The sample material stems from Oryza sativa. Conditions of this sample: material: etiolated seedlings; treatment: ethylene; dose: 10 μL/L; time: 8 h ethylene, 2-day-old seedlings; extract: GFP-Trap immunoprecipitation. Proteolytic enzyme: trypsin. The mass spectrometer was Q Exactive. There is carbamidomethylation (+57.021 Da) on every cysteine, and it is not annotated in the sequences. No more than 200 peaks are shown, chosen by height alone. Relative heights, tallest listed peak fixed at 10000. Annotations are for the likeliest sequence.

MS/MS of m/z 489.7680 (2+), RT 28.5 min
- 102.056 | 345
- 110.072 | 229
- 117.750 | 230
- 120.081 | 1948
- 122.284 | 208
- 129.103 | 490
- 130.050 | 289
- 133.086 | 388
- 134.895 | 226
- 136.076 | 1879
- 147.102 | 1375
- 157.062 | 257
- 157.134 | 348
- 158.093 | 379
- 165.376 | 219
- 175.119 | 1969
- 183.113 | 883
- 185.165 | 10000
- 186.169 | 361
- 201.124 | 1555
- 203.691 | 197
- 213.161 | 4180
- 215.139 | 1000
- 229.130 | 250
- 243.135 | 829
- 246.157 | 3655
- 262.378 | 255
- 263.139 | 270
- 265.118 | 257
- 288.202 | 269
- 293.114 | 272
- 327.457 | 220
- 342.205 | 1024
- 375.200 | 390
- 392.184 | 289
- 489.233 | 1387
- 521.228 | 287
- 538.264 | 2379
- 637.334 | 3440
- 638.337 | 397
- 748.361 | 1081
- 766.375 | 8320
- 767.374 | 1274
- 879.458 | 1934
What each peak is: 175.119 is y1 +R, 246.157 is y2 +A, 375.200 is y3 +E, 538.264 is y4 +Y, 637.334 is y5 +V, 766.375 is y6 +E, 879.458 is y7 +L, 213.161 is b2 +VL, 342.205 is b3 +E, 158.093 is y1-NH3, 229.130 is y2-NH3, 748.361 is y6-H2O, 185.165 is a2, 215.139 is LE-CO internal, 243.135 is LE internal, 263.139 is VY internal, 265.118 is YE-CO internal, 293.114 is YE internal, 392.184 is EVY internal, 521.228 is EVYE internal, 102.056 is imm E, 136.076 is imm Y, 186.169 is a2+i, 638.337 is y5+i, 767.374 is y6+i
Best match: VLEVYEAR (prob. 0.99)
PTMs: none | Formula: C44H71N11O14 | Mass error: +3.3 ppm | Matched intensity: 81% | Backbone bonds with an ion: 7 of 7 | Residues whose order the peaks leave open: none